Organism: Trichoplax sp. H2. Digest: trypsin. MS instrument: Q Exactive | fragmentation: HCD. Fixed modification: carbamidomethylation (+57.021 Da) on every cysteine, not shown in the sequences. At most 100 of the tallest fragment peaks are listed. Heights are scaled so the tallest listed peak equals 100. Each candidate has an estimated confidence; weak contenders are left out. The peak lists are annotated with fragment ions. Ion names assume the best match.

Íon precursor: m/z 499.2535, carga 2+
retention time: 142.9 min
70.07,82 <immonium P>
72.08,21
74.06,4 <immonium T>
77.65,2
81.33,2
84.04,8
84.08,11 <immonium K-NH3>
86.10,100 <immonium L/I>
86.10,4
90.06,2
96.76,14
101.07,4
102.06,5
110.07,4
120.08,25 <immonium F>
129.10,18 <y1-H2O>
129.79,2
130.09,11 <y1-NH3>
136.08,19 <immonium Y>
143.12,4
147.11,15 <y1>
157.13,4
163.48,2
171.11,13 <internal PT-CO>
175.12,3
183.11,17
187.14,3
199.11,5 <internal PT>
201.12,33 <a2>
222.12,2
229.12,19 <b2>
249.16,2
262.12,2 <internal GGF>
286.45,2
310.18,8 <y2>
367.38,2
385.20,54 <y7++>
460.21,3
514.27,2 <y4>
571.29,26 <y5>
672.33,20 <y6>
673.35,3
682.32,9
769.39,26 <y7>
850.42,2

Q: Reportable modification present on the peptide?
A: None.

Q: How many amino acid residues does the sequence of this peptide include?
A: Peptide length = 9 residues.

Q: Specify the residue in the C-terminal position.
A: K = lysine.

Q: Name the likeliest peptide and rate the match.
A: LDPTGGFYK, probability 0.99

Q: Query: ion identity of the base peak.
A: m/z 86.10 is identified as immonium L/I, representing the immonium ion of leucine or isoleucine.